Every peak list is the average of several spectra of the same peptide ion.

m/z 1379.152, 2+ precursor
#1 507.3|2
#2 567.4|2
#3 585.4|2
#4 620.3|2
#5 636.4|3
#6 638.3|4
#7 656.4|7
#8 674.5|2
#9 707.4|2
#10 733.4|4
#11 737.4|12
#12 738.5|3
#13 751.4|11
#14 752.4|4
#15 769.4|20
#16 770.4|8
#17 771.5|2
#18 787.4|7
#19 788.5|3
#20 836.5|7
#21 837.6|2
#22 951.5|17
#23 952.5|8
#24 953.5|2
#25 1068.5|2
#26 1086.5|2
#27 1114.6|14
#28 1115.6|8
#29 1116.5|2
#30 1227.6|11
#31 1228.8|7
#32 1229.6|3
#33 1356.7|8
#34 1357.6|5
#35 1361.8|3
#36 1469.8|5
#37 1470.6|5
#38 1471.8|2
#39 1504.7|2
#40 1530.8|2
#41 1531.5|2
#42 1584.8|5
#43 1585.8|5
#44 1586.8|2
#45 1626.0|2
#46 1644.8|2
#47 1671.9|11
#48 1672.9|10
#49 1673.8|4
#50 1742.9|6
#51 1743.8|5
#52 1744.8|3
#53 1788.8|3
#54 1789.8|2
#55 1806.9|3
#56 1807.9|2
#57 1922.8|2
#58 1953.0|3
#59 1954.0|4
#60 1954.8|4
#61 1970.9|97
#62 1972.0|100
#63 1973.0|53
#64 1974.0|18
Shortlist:
- GTETTLALPMASDLELYDVTENSMR (99%)
Mods: none
Monoisotopic mass: 2756.2885 Da
Matched intensity: 72%
Bonds covered: 14 of 24
Assignments:
1972.0 y(17) iso1
1970.9 y(17)
769.4 b(8)-H2O
951.5 y(8)
1114.6 y(9)
737.4 y(6)
1671.9 y(14)
1227.6 y(10)
1672.9 y(14) iso1
1356.7 y(11)
1115.6 y(9) iso1
952.5 y(8) iso1
770.4 b(8)-H2O iso1
836.5 y(7)
787.4 b(8)
656.4 b(7)-H2O
1742.9 y(15)
1469.8 y(12)
1743.8 y(15) iso1
1585.8 y(13) iso1
1584.8 y(13)
1357.6 y(11) iso1
738.5 y(6) iso1
1953.0 y(17)-H2O
1806.9 b(17)
636.4 y(5)
788.5 b(8) iso1
507.3 y(4)
1086.5 b(11)
1530.8 b(15)
585.4 b(6)-H2O
1626.0 b(16)-H2O
1807.9 b(17) iso1
674.5 b(7)
837.6 y(7) iso1

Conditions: Organism: Rattus norvegicus. Peptide fragmentation: CID. MS2 resolution: low (0.5 m/z tolerance).